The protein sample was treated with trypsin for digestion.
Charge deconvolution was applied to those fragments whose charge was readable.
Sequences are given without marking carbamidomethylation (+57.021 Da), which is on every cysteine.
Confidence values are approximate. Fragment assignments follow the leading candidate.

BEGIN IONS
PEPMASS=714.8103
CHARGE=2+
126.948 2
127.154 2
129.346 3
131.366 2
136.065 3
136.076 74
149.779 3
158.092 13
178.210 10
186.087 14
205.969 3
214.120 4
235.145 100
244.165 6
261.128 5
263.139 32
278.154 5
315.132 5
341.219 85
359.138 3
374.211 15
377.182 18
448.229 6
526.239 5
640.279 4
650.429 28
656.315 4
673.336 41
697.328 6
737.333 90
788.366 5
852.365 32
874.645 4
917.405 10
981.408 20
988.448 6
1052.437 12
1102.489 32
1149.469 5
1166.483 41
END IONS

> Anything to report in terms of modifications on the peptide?
Yes. To report: oxidation on M9.

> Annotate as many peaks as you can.
235.145 = a2; 737.333 = y6; 136.076 = immonium Y; 673.336 = y6-CH4SO; 1166.483 = y10; 852.365 = y7; 263.139 = b2; 1102.489 = y10-CH4SO; 981.408 = y8; 377.182 = b3; 186.087 = internal NA; 158.092 = internal NA-CO; 1052.437 = y9; 917.405 = y8-CH4SO; 988.448 = y9-CH4SO; 788.366 = y7-CH4SO; 315.132 = internal NAE; 261.128 = y2-NH3; 1149.469 = y10-NH3; 526.239 = y4; 278.154 = y2; 214.120 = internal VN; 640.279 = y5; 359.138 = internal PNM(ox)

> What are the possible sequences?
YVNAEDPNM(ox)TMK (0.90) or YVNAEDPNMTM(ox)K (0.05)
These differ only in where the modification sits.